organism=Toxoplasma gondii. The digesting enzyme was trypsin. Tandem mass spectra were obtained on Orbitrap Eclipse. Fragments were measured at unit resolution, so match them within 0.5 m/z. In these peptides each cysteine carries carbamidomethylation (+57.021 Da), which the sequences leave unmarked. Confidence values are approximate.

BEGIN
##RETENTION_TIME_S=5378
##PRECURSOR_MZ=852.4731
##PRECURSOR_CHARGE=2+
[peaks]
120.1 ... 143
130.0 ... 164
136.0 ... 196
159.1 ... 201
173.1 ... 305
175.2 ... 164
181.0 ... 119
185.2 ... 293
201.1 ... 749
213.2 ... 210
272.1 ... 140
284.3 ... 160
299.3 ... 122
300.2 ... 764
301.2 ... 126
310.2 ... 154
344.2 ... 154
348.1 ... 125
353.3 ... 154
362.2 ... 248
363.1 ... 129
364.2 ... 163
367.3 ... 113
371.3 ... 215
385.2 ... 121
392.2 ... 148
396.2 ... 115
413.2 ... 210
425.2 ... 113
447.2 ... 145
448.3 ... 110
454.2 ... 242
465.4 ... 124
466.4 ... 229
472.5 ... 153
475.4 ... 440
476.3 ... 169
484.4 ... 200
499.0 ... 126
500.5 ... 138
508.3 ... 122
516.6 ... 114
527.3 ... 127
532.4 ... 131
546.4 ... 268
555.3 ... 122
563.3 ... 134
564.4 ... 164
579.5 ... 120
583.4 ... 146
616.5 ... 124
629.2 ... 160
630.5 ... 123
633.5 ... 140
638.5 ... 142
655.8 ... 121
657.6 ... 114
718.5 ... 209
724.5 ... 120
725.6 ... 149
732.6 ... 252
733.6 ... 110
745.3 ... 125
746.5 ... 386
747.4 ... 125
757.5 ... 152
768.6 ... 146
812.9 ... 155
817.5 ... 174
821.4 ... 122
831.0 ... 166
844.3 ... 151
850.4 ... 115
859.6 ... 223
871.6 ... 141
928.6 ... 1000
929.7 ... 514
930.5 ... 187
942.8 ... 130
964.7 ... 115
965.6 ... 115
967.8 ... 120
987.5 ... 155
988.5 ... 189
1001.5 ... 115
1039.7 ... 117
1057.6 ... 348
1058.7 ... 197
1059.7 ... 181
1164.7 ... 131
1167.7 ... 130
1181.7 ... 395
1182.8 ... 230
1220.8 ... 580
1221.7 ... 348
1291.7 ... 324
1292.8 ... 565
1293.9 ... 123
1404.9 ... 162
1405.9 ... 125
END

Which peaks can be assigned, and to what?
m/z 928.6: y9
m/z 300.2: b3
m/z 201.1: b2
m/z 1220.8: y11
m/z 929.7: y9 M+1
m/z 475.4: y5
m/z 1057.6: y10
m/z 1221.7: y11 M+1
m/z 1291.7: y12
m/z 173.1: a2
m/z 546.4: y6
m/z 732.6: y7
m/z 362.2: y4
m/z 466.4: b5-H2O
m/z 413.2: b4
m/z 159.1: W immonium
m/z 484.4: b5
m/z 1058.7: y10 M+1
m/z 136.0: Y immonium
m/z 476.3: y5 M+1
m/z 1404.9: y13
m/z 272.1: a3
m/z 1405.9: y13 M+1
m/z 385.2: a4
m/z 733.6: y7 M+1

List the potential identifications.
SIVIAYEPVWAIGTGK [99%]

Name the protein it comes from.
Triosephosphate isomerase (TPI-II, A0A125YP67), residues 283 to 298.

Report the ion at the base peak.
m/z 928.6 represents y9, namely the last 9 residues (PVWAIGTGK), charge 1+.

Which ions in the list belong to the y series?
y4, y5, y6, y7, y9, y10, y11, y12 and y13.

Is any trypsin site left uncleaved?
Missed cleavages: none.